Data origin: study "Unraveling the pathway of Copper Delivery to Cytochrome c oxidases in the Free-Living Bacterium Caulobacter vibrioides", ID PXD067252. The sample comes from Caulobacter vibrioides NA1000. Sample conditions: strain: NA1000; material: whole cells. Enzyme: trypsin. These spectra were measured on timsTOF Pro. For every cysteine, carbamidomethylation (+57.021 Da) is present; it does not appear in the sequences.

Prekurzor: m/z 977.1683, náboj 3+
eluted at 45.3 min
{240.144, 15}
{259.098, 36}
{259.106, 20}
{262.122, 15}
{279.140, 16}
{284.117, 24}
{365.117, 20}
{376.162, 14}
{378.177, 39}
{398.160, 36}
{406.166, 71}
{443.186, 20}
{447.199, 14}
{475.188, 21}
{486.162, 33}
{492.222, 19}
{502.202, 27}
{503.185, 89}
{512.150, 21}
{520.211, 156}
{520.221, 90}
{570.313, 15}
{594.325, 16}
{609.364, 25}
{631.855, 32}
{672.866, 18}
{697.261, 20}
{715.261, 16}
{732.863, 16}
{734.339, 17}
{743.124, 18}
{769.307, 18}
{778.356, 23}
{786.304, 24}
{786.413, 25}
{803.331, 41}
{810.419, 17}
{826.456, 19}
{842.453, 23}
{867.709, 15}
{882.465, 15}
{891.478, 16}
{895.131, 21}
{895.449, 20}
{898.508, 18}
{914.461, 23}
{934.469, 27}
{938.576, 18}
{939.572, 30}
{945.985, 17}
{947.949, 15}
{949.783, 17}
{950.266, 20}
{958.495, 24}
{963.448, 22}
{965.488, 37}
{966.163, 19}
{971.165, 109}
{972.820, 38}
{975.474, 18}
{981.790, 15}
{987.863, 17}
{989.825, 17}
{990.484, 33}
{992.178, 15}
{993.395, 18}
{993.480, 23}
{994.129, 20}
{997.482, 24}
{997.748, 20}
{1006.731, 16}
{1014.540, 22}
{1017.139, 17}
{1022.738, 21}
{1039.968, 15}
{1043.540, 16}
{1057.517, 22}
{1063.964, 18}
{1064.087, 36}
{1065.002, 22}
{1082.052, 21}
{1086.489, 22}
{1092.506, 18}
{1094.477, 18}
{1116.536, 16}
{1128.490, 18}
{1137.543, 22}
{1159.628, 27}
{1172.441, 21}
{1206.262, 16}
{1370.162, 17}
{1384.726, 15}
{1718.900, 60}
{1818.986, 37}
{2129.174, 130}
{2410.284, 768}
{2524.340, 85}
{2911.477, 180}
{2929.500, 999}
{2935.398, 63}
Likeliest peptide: GSNFNPDAPVIVVAGDDWHPGVIGIVAGR
Probability: 60%
Next best: GSNFNPDAPVLVVAGDDWHPGVIGIVAGR [30%]
Ions assigned under the best match:
b3	259.106
internal NFN	376.162
a4	378.177
b4	406.166
a5	492.222
b5-18	502.202
b5-17	503.185
b5	520.211
b7-17	715.261
b8-17	786.304
b8	803.331
y16^2	810.419
y10	938.576
parent-18^3	971.165
y21^2	1064.087
b21-17^2	1065.002
y27-17^2	1384.726
y17	1718.900
y24	2410.284
y25	2524.340
parent	2929.500